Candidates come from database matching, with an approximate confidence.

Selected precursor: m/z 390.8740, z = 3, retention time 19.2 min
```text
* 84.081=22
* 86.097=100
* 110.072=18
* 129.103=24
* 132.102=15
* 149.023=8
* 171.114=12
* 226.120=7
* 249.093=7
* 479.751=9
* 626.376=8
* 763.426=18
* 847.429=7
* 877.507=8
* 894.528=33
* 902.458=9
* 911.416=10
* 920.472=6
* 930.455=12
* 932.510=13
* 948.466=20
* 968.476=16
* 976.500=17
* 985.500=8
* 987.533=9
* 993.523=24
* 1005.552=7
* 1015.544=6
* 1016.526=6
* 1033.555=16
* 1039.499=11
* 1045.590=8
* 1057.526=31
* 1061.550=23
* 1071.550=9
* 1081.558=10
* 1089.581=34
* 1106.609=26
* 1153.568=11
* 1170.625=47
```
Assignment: M(ox)EHNRINKI, very likely, 90%
PTMs: oxidation on M1 | Intensity explained: 34% | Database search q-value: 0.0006 | Source protein: Leucine-rich repeat protein SHOC-2 (SHOC2, Q9UQ13) | Observed mass: 1169.600 Da | Residues whose order the peaks leave open: M1-E2, H3-N7
Fragment ions:
86.097 L/I immonium
894.528 y7+
84.081 K-NH3 immonium
110.072 H immonium
132.102 y1+
1039.499 b8+
911.416 b7+
877.507 y7-NH3+
249.093 a2+
1005.552 y8-H2O+

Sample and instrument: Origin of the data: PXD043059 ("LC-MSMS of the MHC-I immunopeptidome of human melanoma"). The sample under study is from Homo sapiens. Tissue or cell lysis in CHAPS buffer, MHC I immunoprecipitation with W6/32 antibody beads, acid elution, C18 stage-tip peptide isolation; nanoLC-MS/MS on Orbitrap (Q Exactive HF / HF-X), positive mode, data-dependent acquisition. Recorded for this sample: extract: MHC class I immunoprecipitated peptides. No digest: the peptides were measured without adding a protease.